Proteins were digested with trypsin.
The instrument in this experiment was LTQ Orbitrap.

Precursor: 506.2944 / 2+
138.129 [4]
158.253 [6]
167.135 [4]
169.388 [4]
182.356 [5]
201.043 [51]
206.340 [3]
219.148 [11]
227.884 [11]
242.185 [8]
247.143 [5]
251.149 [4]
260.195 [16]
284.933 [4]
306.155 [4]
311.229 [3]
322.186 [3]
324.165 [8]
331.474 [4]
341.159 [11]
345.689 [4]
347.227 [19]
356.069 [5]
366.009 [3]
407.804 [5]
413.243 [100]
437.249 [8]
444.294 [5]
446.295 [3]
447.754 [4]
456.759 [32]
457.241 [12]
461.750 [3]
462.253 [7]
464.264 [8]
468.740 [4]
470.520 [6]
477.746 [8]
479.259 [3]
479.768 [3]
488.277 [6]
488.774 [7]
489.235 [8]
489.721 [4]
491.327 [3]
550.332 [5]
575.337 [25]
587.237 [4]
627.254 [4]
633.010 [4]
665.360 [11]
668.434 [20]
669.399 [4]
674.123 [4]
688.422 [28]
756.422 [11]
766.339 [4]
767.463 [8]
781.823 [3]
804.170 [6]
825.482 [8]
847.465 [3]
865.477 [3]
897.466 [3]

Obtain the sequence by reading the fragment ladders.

With m/z 506.2944 and charge 2+, the precursor has a neutral mass of 1010.574 Da.

From a start of water plus a proton (19.018), the y ions read from the C-terminal end:
y2 260.195: +241.177 = a gap consistent with K + L/I
y3 347.227: +87.032 = S
y4 462.253: +115.026 = D
y5 575.337: +113.084 = L/I
y6 688.422: +113.085 = L/I
y7 825.482: +137.060 = H
Interval from the last y ion to the full peptide (MH+): 186.10 = a gap consistent with S + V

From a start of one proton (1.007), the b ions read from the N-terminal end:
b? 324.165: +323.158 = a gap consistent with H + W
b? 437.249: +113.084 = L/I
b? 550.332: +113.083 = L/I
b? 665.360: +115.028 = D
b? 865.477: +200.117 = a gap consistent with L/I + S, or T + V
Last b ion to MH+ minus water: 128.09 = K

Given the precursor mass, the b ion at 865.477 and the y ion at 260.195 break bonds that are 113.08 apart: L/I

Result: [gap 186.10]HLLDSLK, incomplete where a mass is shown. L is written for L/I.

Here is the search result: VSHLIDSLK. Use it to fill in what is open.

VS accounts for the 186.10 gap (calc. 186.100).
Calculated mass 1010.576 Da; observed 1010.574 Da.

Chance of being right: 99%
Labelled peaks: 413.243 y7^2 | 456.759 y8^2 | 688.422 y6 | 575.337 y5 | 347.227 y3 | 260.195 y2 | 665.360 b6 | 825.482 y7 | 242.185 y2-H2O | 437.249 b4 | 324.165 b3 | 462.253 y4 | 550.332 b5 | 306.155 b3-H2O | 447.754 y8-H2O^2 | 251.149 internal HL | 865.477 b8 | 479.259 internal HLID | 847.465 b8-H2O